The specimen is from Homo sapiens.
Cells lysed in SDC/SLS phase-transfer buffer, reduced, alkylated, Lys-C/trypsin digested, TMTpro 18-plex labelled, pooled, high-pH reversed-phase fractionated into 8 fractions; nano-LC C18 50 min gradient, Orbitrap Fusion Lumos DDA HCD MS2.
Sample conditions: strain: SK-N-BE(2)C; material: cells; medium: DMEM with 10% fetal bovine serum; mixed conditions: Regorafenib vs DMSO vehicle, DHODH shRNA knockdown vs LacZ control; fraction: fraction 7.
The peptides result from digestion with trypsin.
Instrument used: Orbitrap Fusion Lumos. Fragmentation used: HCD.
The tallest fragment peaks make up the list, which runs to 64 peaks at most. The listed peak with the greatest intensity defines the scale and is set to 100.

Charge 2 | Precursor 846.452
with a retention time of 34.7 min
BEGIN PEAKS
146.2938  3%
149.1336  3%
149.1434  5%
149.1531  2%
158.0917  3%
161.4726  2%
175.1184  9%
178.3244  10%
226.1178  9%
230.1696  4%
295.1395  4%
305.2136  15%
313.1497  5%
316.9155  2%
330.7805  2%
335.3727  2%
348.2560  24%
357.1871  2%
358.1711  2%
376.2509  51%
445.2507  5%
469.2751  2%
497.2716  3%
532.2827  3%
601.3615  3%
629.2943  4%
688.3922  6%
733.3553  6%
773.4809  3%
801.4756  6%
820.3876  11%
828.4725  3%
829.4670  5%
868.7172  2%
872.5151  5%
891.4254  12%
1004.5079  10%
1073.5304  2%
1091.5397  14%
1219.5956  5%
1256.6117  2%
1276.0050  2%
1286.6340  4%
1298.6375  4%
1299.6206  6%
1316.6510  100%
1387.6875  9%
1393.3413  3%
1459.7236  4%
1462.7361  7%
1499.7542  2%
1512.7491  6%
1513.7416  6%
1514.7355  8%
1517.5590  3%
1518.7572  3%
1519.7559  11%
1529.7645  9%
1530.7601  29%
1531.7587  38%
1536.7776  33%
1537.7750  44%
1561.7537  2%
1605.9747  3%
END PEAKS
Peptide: [TMTpro]-APQSLASSNSAQAR (0.99)
Modifications: a TMTpro tag on the N-terminus | Monoisotopic mass: 1690.8923 Da | Explained intensity: 54% | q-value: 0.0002 | Protein match: Neuronal migration protein doublecortin (DCX, O43602) | Protein positions: 158-171 | Taxon: Homo sapiens | Observed mass: 1690.889 Da | Residues whose order the peaks leave open: S8-N9, A11-A13
Annotated peaks:
BEGIN PEAKS
146.2938  3% n/a
149.1336  3% n/a
149.1434  5% n/a
149.1531  2% n/a
158.0917  3% y1-NH3
161.4726  2% n/a
175.1184  9% y1
178.3244  10% n/a
226.1178  9% int PQ
230.1696  4% n/a
295.1395  4% int PQS-H2O
305.2136  15% cleaved tag
313.1497  5% int PQS
316.9155  2% n/a
330.7805  2% n/a
335.3727  2% n/a
348.2560  24% a1
357.1871  2% y3-NH3
358.1711  2% int SAQA
376.2509  51% b1
445.2507  5% y4
469.2751  2% n/a
497.2716  3% int PQSLA
532.2827  3% y5
601.3615  3% b3
629.2943  4% y6-NH3
688.3922  6% b4
733.3553  6% y7
773.4809  3% a5
801.4756  6% b5
820.3876  11% y8
828.4725  3% n/a
829.4670  5% n/a
868.7172  2% n/a
872.5151  5% b6
891.4254  12% y9
1004.5079  10% y10
1073.5304  2% y11-H2O
1091.5397  14% y11
1219.5956  5% y12
1256.6117  2% n/a
1276.0050  2% n/a
1286.6340  4% n/a
1298.6375  4% y13-H2O
1299.6206  6% y13-NH3
1316.6510  100% y13
1387.6875  9% n/a
1393.3413  3% n/a
1459.7236  4% n/a
1462.7361  7% n/a
1499.7542  2% n/a
1512.7491  6% n/a
1513.7416  6% n/a
1514.7355  8% n/a
1517.5590  3% n/a
1518.7572  3% n/a
1519.7559  11% n/a
1529.7645  9% n/a
1530.7601  29% n/a
1531.7587  38% n/a
1536.7776  33% n/a
1537.7750  44% n/a
1561.7537  2% n/a
1605.9747  3% n/a
END PEAKS